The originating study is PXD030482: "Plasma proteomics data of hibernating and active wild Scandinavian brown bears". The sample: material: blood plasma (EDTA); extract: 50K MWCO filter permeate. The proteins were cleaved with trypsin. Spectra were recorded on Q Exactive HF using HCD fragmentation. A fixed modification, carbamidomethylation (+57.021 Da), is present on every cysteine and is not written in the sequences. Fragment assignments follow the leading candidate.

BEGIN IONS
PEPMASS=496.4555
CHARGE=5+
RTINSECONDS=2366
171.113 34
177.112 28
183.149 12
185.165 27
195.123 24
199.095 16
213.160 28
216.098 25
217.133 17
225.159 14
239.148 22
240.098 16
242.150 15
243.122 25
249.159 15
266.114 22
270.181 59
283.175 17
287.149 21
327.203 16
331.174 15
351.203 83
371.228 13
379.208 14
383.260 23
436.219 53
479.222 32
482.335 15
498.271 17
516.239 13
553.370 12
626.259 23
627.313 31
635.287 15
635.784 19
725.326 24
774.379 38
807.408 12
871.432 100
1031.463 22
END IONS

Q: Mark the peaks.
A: 871.432 [y7], 270.181 [b3], 436.219 [y7++], 774.379 [y6], 171.113 [b2], 627.313 [y5], 213.160 [int(LV)], 185.165 [int(LV-CO)], 216.098 [int(SQ)], 725.326 [int(PFEDHV)], 383.260 [b4], 626.259 [int(PFEDH)], 1031.463 [y8], 635.784 [y10-NH3++], 498.271 [y4], 242.150 [int(LQ)], 635.287 [y10-H2O++], 482.335 [b5], 516.239 [y8++], 553.370 [b6]

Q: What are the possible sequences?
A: GLVLVAFSQYLQQCPFEDHVK (0.99)

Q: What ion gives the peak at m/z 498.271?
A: Ion y4 is the peak at m/z 498.271: the last 4 residues (DHVK), charge 1+.

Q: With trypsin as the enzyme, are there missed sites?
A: No, none.

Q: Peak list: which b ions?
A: b2, b3, b4, b5 and b6.